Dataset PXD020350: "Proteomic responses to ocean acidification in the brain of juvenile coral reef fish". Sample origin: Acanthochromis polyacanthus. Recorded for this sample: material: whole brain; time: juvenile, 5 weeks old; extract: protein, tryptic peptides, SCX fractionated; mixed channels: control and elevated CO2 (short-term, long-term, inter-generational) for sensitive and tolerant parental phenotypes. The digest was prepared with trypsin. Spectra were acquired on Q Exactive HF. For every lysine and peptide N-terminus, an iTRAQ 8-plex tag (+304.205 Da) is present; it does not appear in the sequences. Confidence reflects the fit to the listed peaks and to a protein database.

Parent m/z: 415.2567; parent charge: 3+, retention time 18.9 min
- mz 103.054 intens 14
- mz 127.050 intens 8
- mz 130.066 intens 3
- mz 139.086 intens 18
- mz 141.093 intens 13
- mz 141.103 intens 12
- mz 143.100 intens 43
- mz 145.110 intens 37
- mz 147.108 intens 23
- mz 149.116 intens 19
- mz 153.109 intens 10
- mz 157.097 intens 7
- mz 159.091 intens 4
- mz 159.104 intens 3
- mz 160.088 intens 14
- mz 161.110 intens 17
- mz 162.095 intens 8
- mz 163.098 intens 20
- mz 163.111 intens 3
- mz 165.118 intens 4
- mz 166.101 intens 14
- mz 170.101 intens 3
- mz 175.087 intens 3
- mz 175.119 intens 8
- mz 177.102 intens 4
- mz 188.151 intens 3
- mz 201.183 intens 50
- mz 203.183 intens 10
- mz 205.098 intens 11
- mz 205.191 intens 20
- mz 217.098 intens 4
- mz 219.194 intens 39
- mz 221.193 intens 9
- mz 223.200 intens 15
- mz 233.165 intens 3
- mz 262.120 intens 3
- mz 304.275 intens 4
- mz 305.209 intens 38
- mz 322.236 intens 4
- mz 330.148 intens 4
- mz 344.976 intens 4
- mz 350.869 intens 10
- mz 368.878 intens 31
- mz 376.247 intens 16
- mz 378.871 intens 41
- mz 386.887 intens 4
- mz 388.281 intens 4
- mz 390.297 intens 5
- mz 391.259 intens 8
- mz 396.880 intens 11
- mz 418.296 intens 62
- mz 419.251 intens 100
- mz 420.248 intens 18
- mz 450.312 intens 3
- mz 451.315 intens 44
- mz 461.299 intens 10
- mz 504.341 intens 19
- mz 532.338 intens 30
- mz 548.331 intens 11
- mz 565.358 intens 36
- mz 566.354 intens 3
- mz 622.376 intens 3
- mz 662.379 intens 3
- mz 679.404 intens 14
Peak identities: 451.315: y1 +K, 418.296: b1 +I, 565.358: b2 +F, 622.376: b3 +G, 679.404: b4 +G, 548.331: y3-NH3, 662.379: y5-NH3, 390.297: a1, 305.209: whole tag
Match: IFGGGGK
Assignment confidence: 70%
Other possibilities: LFGGGGK (prob. 25%)
Observed mass: 1242.748 Da